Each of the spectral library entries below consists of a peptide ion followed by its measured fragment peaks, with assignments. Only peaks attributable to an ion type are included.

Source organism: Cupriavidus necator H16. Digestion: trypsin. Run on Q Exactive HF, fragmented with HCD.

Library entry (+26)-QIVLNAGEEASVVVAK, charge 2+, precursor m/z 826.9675
(127.087 20) "a1"
(129.102 9) "y1-H2O"
(130.086 5) "y1-NH3"
(147.113 11) "y1"
(155.082 5) "b1"
(185.165 6) "int(IV-CO)"
(201.124 13) "y2-NH3"
(213.160 6) "int(IV)"
(218.150 11) "y2"
(228.135 8) "int(LN)"
(240.171 81) "a2"
(251.139 11) "b2-NH3"
(268.166 100) "b2"
(317.219 12) "y3"
(327.203 6) "int(VLN)"
(339.239 11) "a3"
(350.207 18) "b3-NH3"
(367.234 54) "b3"
(416.287 14) "y4"
(463.291 5) "b4-NH3"
(480.318 8) "b4"
(594.362 5) "b5"
(602.387 8) "y6"
(648.371 7) "b6-NH3"
(665.399 11) "b6"
(673.425 10) "y7"
(802.469 10) "y8"
(931.513 5) "y9"
(971.501 5) "y10-NH3"
(988.532 40) "y10"
(1059.569 27) "y11"
(1156.590 6) "y12-NH3"
(1173.612 37) "y12"
(1269.670 6) "y13-NH3"
(1286.697 34) "y13"
(1385.766 30) "y14"
Certainty: 0.85